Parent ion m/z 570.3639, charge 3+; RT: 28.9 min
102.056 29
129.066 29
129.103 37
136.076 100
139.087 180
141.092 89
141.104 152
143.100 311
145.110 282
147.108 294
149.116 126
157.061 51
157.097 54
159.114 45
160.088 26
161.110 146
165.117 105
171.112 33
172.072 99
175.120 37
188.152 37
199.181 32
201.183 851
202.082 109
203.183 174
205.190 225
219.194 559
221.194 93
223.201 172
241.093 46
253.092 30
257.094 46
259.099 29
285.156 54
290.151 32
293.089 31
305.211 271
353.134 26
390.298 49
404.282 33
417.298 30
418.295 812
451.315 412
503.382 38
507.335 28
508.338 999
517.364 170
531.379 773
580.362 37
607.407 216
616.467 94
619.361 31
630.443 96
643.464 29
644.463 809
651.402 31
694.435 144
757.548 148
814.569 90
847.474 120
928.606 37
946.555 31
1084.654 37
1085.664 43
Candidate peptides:
1. [iTRAQ8plex]-LLIIGNSSVGK[iTRAQ8plex] (uncertain)
2. [iTRAQ8plex]-ILIIGNSSVGK[iTRAQ8plex] (uncertain)
These differ only by I and L, which have the same mass.
Peak identities, taking the likeliest candidate:
451.315: y1
508.338: y2
607.407: y3
694.435: y4
418.295: b1
531.379: b2
644.463: b3
757.548: b4
814.569: b5
928.606: b6
1084.654: b8-H2O
390.298: a1
503.382: a2
616.467: a3
129.103: internal-VG-CO
157.097: internal-VG
171.112: internal-IG
172.072: internal-GN
202.082: internal-NS
285.156: internal-IGN
305.211: tag ion
1085.664: b8-H2O M+1

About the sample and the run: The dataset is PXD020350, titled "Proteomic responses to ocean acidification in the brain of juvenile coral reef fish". Sample from Acanthochromis polyacanthus. The sample: material: whole brain; time: juvenile, 5 weeks old; extract: protein, tryptic peptides, SCX fractionated; mixed channels: control and elevated CO2 (short-term, long-term, inter-generational) for sensitive and tolerant parental phenotypes. The enzyme used for digestion was trypsin. Note that the instrument was Q Exactive HF.